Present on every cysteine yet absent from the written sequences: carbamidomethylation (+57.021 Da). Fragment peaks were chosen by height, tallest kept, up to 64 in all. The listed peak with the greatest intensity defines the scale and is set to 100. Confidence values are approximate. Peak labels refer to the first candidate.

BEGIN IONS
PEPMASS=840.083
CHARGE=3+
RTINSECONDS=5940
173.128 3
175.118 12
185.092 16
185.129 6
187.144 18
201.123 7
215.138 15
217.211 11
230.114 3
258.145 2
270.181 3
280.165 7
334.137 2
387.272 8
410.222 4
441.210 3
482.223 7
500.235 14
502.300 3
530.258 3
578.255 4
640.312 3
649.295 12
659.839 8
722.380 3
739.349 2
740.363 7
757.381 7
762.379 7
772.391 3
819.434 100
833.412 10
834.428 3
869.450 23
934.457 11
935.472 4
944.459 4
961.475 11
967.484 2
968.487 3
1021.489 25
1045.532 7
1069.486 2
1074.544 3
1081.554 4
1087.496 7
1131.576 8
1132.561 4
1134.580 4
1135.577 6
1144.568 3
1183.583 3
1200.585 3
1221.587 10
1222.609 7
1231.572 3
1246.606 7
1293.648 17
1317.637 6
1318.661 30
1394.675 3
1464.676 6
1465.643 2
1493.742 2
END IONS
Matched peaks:
y1	175.118
y3	387.272
y4	502.300
y6	722.380
y7	819.434
y7²⁺	410.222
y8	934.457
y9	1021.489
y10	1134.580
y12	1318.661
y12²⁺	659.839
b6	530.258
b8	757.381
b12	1087.496
b13	1200.585
b5-H2O	441.210
b7-H2O	640.312
b8-NH3	740.363
b12-H2O	1069.486
int(SL-CO)	173.128
int(PS)	185.092
int(LA)	185.129
int(SL)	201.123
int(PSISD)	500.235
Candidates, best first:
#1 SGNSLAQVSDAGLPSISDPGYDLVR: 99%
Mods: none
Calculated mass: 2517.2347 Da
Matched intensity: 53%
Bonds covered: 12 of 24
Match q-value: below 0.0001
Source protein: Ribosomal RNA small subunit methyltransferase I (rsmI, A0AAX1K2L7)
Precursor neutral mass: 2517.227 Da
Stretches of unproven order: S1-A6, Q7-V8, S9-G12, P14-S15, G20-Y21, L23-V24

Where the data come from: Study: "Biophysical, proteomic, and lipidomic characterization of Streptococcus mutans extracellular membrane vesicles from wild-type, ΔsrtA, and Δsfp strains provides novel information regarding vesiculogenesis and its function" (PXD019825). The biological source of the sample is Streptococcus mutans serotype C. Experimental condition: material: cytoplasmic membrane; medium: Terleckyj defined medium; genotype: sfp deletion. Cleavage enzyme: trypsin. Instrument = Q Exactive HF.